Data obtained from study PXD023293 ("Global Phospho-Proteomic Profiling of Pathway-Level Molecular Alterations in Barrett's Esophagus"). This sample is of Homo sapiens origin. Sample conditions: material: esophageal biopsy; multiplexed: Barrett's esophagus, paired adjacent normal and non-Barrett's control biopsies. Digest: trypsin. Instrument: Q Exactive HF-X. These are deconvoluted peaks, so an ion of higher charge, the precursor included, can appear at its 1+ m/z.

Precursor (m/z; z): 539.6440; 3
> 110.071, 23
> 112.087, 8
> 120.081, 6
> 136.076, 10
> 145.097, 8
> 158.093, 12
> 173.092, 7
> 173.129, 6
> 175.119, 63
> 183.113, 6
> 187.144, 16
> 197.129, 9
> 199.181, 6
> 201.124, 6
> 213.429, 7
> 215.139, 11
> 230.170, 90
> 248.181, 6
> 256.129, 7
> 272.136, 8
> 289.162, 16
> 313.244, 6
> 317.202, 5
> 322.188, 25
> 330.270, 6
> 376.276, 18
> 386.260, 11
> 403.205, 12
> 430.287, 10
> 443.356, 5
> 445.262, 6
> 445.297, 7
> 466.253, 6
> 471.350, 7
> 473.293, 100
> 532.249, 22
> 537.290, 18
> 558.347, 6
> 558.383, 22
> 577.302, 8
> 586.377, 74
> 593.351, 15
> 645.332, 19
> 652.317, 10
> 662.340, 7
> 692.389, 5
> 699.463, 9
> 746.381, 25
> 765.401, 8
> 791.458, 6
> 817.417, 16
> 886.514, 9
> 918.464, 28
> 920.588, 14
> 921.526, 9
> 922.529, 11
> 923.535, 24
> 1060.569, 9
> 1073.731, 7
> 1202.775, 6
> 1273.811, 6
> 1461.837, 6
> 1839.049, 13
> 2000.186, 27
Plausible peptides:
1. DK[TMT6plex]ILTATIENNR (confident)
Molecular formula: C66[13C]4H122N19[15N]O23
Theoretical neutral mass: 1615.9096 Da
Bonds covered: 10 of 11
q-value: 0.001
From protein: Keratin, type I cytoskeletal 13 (KRT13, P13646)
Observed mass: 1615.910 Da
Residues whose order the peaks leave open: D1-K2
Fragment annotation: 112.087: R-NH3 immonium; 145.097: int. TA-CO; 158.093: y1-NH3; 173.092: int. TA; 175.119: y1; 187.144: int. LT-CO; 197.129: int. LT-H2O; 215.139: int. LT; 230.170: intact tag; 272.136: y2-NH3; 289.162: y2; 403.205: y3; 443.356: int. K[TMT6plex]I-CO; 445.297: a2; 471.350: int. K[TMT6plex]I; 473.293: b2; 532.249: y4; 558.383: a3; 586.377: b3; 645.332: y5; 699.463: b4; 746.381: y6; 817.417: y7; 918.464: y8